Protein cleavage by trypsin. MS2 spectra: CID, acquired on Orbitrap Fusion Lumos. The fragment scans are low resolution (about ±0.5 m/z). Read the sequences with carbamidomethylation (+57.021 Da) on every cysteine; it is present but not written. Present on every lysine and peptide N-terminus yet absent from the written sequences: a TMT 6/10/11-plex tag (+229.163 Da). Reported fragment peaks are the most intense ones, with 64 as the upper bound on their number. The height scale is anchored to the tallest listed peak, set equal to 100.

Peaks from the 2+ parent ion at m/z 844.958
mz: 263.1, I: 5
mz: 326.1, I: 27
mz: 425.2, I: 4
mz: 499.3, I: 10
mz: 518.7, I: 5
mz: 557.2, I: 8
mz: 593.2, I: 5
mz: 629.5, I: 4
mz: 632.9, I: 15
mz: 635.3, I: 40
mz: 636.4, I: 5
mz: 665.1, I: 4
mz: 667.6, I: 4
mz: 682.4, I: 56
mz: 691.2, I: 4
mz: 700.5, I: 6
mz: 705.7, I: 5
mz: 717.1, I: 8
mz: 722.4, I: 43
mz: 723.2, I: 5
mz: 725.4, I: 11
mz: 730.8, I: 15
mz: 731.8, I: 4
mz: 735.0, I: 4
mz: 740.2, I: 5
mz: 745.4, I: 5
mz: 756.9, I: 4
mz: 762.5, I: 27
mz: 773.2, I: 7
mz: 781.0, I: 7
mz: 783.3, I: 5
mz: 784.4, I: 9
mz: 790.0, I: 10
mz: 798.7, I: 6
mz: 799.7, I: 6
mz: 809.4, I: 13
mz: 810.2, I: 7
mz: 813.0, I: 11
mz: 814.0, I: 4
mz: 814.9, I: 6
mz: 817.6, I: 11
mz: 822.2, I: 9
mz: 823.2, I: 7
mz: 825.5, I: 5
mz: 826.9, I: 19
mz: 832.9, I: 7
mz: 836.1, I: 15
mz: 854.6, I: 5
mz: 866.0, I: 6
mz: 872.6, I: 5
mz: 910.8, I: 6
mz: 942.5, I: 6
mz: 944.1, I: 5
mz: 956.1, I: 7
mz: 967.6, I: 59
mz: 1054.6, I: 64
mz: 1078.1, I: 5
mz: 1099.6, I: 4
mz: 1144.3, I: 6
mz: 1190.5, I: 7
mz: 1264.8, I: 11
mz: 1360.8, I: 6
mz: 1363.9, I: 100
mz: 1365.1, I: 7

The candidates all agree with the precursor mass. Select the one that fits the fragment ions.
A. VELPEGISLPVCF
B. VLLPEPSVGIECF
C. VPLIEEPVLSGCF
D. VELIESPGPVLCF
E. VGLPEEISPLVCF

Answer: E
Matches among the b and y ions: 10 for A, 4 for B, 6 for C, 6 for D and 13 for E.

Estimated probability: 0.99
Peak labels:
y2: 326.1
y3: 425.2
b3: 499.3
y5: 635.3
y5+i: 636.4
y6: 722.4
y6+i: 723.2
b5: 725.4
parent-H2O^2: 836.1
b6: 854.6
b7: 967.6
b8: 1054.6
b10: 1264.8
y12: 1360.8
b11: 1363.9